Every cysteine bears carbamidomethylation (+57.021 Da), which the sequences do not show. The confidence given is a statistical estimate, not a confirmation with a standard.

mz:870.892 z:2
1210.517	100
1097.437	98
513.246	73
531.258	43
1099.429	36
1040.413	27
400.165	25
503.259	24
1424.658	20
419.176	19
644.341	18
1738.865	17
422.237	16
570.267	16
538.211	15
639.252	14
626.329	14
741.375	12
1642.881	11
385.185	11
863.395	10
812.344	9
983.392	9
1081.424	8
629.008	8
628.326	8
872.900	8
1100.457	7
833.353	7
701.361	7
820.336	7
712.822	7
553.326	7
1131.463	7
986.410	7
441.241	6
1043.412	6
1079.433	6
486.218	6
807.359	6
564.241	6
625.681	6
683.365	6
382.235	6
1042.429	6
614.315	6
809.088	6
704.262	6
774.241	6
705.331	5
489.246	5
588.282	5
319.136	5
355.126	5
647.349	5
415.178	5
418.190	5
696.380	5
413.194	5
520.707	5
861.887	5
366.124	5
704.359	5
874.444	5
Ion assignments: 538.211 -> y4, 639.252 -> y5 +T, 983.392 -> y9, 1040.413 -> y10 +G, 520.707 -> y10²⁺, 1097.437 -> y11 +G, 1210.517 -> y12 +I, 1424.658 -> y14 +TI, 712.822 -> y14²⁺, 531.258 -> b5, 644.341 -> b6 +I, 701.361 -> b7 +G, 1079.433 -> y11-H2O, 400.165 -> b4-H2O, 513.246 -> b5-H2O, 626.329 -> b6-H2O, 683.365 -> b7-H2O, 861.887 -> prec-H2O²⁺
Shortlist:
1. GCVTIIGGGDTATCCAK: very likely, 90%
Modifications: only the fixed ones; Share of listed intensity explained: 56%; Bond coverage: 7 of 16; Protein match: Phosphoglycerate kinase 2 (Pgk2, P09041); Residues: 366-382; Taxon: Mus musculus; Precursor neutral mass: 1739.769 Da; Peptide ends: one end was not made by the enzyme; Stretches of unproven order: G1-V3, T4-I5, G9-A12, C14-K17

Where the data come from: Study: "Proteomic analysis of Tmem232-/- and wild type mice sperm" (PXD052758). Sample origin: Mus musculus. Sample details: material: sperm from caudal epididymis; time: 8 weeks old; multiplexed genotypes: Tmem232 knockout and wild type. Protease: trypsin. The instrument used was timsTOF Pro. Processing: isotope clusters collapsed and converted to charge 1; other peaks left as measured.